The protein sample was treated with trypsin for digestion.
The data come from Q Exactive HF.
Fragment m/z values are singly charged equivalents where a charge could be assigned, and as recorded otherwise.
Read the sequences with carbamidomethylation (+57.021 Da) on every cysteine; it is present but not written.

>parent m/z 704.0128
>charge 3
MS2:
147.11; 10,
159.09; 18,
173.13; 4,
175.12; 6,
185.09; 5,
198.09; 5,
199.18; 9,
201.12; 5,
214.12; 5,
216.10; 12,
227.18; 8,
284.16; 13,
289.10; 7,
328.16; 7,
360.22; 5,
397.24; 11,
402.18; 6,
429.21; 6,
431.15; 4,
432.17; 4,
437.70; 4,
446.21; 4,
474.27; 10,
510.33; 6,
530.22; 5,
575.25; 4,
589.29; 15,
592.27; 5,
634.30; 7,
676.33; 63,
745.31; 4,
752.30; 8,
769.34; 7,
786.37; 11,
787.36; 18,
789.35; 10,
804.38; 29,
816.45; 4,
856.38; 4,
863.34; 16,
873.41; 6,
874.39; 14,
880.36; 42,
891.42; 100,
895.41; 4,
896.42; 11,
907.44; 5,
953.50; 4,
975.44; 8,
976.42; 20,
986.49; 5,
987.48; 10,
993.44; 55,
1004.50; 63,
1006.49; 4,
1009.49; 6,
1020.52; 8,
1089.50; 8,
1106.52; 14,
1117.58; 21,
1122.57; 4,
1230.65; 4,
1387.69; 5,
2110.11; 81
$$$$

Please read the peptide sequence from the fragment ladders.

Precursor m/z 704.0128 at 3+ works out to 2109.017 Da neutral mass.

With water plus a proton (19.018) as the starting point, the y ladder from the C-terminus reads:
y1 147.11: +128.09 = K
y3 360.22: +213.11 = a gap that could be G + R, or N + V
y4 474.27: +114.05 = N
y5 589.29: +115.02 = D
y6 676.33: +87.04 = S
y7 804.38: +128.05 = Q
y8 891.42: +87.04 = S
y9 1004.50: +113.08 = L/I
y10 1117.58: +113.08 = L/I
From: last y ion; to: whole peptide (MH+); difference: 992.44 = a stretch of undetermined residues

b ladder from the N-terminus, baseline proton = 1.007:
b? 214.12: +213.11 = a gap that could be G + R, or N + V
b? 328.16: +114.04 = N
b? 429.21: +101.05 = T
b? 592.27: +163.06 = Y
b? 752.30: +160.03 = C(+57.02)
b? 880.36: +128.06 = Q
b? 993.44: +113.08 = L/I
b? 1106.52: +113.08 = L/I

So far the sequence reads {213.11}NTYCQLLLSQSDN{213.11}K, with masses in place of the unread parts. Read L as L or I.

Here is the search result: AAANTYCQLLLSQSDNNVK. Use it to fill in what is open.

AAA accounts for the 213.11 gap (calc. 213.111).
NV accounts for the 213.11 gap (calc. 213.111).
Calculated mass 2109.016 Da; observed 2109.017 Da.

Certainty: 0.99
Peak annotations: 147.11 -> y1 | 173.13 -> internal LS-CO | 198.09 -> internal NT-H2O | 199.18 -> internal LL-CO | 201.12 -> internal LS | 214.12 -> b3 | 216.10 -> internal NT | 227.18 -> internal LL | 289.10 -> internal CQ | 328.16 -> b4 | 360.22 -> y3 | 402.18 -> internal CQL | 429.21 -> b5 | 431.15 -> internal SDNN | 437.70 -> y8-NH3++ | 446.21 -> y8++ | 474.27 -> y4 | 575.25 -> b6-NH3 | 589.29 -> y5 | 592.27 -> b6 | 676.33 -> y6 | 752.30 -> b7 | 786.37 -> y7-H2O | 787.36 -> y7-NH3 | 804.38 -> y7 | 863.34 -> b8-NH3 | 873.41 -> y8-H2O | 874.39 -> y8-NH3 | 880.36 -> b8 | 891.42 -> y8 | 975.44 -> b9-H2O | 976.42 -> b9-NH3 | 986.49 -> y9-H2O | 987.48 -> y9-NH3 | 993.44 -> b9 | 1004.50 -> y9 | 1089.50 -> b10-NH3 | 1106.52 -> b10 | 1117.58 -> y10